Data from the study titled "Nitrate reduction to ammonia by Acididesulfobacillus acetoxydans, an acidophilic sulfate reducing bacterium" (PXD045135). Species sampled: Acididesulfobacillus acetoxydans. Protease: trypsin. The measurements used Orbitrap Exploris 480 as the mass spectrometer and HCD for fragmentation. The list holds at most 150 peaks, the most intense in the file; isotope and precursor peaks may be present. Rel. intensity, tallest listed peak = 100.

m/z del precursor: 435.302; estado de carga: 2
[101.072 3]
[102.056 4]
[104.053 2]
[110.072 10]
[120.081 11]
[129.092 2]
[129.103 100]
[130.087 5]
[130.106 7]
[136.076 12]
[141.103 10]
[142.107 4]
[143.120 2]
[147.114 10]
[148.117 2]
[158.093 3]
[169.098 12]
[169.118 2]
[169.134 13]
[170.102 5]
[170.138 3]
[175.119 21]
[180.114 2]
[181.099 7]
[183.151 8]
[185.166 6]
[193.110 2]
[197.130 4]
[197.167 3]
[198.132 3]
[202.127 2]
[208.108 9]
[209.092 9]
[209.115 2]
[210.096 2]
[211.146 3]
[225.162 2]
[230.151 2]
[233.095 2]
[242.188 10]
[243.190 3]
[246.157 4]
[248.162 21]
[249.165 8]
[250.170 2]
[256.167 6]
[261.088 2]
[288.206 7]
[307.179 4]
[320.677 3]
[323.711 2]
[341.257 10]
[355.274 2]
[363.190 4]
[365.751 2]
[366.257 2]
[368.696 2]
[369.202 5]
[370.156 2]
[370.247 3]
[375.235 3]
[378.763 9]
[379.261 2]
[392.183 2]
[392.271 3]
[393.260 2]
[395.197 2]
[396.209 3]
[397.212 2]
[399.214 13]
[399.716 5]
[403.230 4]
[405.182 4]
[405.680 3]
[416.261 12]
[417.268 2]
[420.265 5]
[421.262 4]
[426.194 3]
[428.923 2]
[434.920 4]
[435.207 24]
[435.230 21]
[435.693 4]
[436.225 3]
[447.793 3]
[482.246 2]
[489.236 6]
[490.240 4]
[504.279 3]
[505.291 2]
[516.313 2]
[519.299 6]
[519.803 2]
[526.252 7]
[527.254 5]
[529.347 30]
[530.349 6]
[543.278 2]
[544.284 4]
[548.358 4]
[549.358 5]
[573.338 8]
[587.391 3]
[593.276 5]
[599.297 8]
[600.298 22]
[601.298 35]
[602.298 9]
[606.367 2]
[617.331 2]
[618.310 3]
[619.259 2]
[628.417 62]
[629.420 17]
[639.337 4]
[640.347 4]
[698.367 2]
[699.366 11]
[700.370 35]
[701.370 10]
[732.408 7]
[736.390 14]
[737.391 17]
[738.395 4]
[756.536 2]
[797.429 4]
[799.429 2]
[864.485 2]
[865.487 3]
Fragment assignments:
  158.093 y1-17
  175.119 y1
  225.162 b2-17
  242.188 b2
  243.190 b2 isotope
  246.157 y2
  341.257 b3
  370.247 y7-17^2
  378.763 y7^2
  416.261 y4
  417.268 y4 isotope
  529.347 y5
  530.349 y5 isotope
  628.417 y6
  629.420 y6 isotope
Best hit: LKVLGIAR
Confidence: 0.99
Monoisotopic mass: 868.5858 Da; Source protein: Protein-glutamate methylesterase/protein-glutamine glutaminase (cheB, A0A8S0X171); Protein positions: 33-40; Protein's organism: Acididesulfobacillus acetoxydans; Measured neutral mass: 868.589 Da
Probable co-eluting peptide: QPVIKPLYDTK/3 at m/z 434.59, with y1 147.114, y2 248.162, y3 363.190, y4 526.252, y5 639.337, y6 736.390, y7 864.485